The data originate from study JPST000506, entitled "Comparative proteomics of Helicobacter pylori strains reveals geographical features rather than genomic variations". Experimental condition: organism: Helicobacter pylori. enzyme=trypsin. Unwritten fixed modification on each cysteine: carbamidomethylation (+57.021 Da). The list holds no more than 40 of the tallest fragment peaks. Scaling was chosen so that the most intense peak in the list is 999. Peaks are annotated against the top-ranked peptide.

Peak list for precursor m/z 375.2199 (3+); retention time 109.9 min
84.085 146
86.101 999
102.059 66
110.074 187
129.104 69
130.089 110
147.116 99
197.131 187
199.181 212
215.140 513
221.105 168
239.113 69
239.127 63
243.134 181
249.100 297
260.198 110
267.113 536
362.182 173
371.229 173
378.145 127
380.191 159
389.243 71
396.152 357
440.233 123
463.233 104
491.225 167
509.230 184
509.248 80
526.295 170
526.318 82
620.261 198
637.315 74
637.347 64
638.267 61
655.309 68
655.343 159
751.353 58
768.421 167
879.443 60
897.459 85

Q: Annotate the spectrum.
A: 260.20 = y2; 389.24 = y3; 526.30 = y4; 655.34 = y5; 768.42 = y6; 897.46 = y7; 129.10 = y1-H2O; 130.09 = y1-NH3; 371.23 = y3-H2O; 879.44 = y7-H2O; 440.23 = y7-H2O++; 199.18 = a2; 362.18 = int. IEH-H2O; 380.19 = int. IEH; 396.15 = int. EHE

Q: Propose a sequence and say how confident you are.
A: LLEIEHELK, 0.99